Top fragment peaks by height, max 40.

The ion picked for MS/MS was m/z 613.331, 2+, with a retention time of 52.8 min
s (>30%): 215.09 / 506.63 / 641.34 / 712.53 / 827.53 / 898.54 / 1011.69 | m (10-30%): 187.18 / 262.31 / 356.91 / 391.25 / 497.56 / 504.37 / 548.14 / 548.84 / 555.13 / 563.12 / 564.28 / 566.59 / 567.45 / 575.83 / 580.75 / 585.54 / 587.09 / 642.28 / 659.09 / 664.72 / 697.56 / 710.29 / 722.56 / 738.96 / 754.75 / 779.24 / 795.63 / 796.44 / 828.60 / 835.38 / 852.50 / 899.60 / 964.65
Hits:
#1 TLLADAHIESR [0.99]
Formula: C52H88N16O18
Calculated mass: 1224.6463 Da
Intensity explained: 62%
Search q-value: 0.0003
Measured neutral mass: 1224.647 Da
Order not shown by the fragments: S10-R11
Explained peaks: a2 = 187.18; b2 = 215.09; y2 = 262.31; y6^2 = 356.91; y3 = 391.25; y4 = 504.37; y9^2 = 506.63; y10^2 = 563.12; b6 = 585.54; y5 = 641.34; y5+i = 642.28; y6 = 712.53; b7 = 722.56; y7 = 827.53; y7+i = 828.60; y8 = 898.54; y8+i = 899.60; b9 = 964.65; y9 = 1011.69

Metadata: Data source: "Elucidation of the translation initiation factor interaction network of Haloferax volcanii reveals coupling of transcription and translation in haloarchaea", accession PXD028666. Sample origin: Haloferax volcanii. Protease: trypsin. Data were collected with CID fragmentation on LTQ Orbitrap Velos. Fragment m/z values are accurate only to about 0.5.